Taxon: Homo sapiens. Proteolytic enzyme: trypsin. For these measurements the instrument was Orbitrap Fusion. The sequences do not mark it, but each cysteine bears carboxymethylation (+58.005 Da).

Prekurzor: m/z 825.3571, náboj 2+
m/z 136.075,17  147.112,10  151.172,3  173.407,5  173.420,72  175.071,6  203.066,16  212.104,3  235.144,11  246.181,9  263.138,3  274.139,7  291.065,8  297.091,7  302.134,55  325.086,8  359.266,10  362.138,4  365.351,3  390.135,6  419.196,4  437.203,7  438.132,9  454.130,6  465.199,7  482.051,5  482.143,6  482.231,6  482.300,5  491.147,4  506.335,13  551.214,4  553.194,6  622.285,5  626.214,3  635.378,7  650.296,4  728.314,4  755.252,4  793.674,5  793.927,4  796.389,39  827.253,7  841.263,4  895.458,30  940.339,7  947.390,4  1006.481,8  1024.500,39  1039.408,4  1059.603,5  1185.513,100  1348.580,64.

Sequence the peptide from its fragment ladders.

The precursor ion at m/z 825.3571 carries charge 2+, so its neutral mass is 1648.700 Da.

y series, C-terminal residue first, counted from water plus a proton (19.018):
y1 147.112: +128.094 = K
y2 246.181: +99.069 = V
y3 359.266: +113.085 = L/I
y4 506.335: +147.069 = F
y5 635.378: +129.043 = E
y6 796.389: +161.011 = C(+58.01)
y7 895.458: +99.069 = V
y8 1024.500: +129.042 = E
y9 1185.513: +161.013 = C(+58.01)
y10 1348.580: +163.067 = Y
Gap from the last y ion to MH+: 301.13 = residues left unassigned

b series, N-terminal end first, starting from the mass of a proton (1.007):
b2 203.066: +202.059 = a gap that could be A + M, or D + S
b3 302.134: +99.068 = V
b4 465.199: +163.065 = Y
b5 626.214: +161.015 = C(+58.01)
b6 755.252: +129.038 = E

That gives [202.059]VYCEVCEFLVK; these steps do not settle the rest. Any L could be I.

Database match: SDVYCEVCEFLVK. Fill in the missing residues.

Gap 202.059 -> SD (202.059)
The peptide's calculated mass is 1648.700 Da.

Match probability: 0.99
Marked peaks: 136.08 = Y immonium, 147.11 = y1, 175.07 = a2, 203.07 = b2, 235.14 = int VY-CO, 246.18 = y2, 263.14 = int VY, 274.14 = a3, 291.07 = int CE, 297.09 = int YC-CO, 302.13 = b3, 325.09 = int YC, 359.27 = y3, 390.14 = int CEV, 437.20 = a4, 438.13 = int CEF, 454.13 = int YCE, 465.20 = b4, 506.34 = y4, 551.21 = int CEFL, 553.19 = int VYCE, 626.21 = b5, 635.38 = y5, 755.25 = b6, 796.39 = y6, 895.46 = y7, 1006.48 = y8-H2O, 1024.50 = y8, 1185.51 = y9, 1348.58 = y10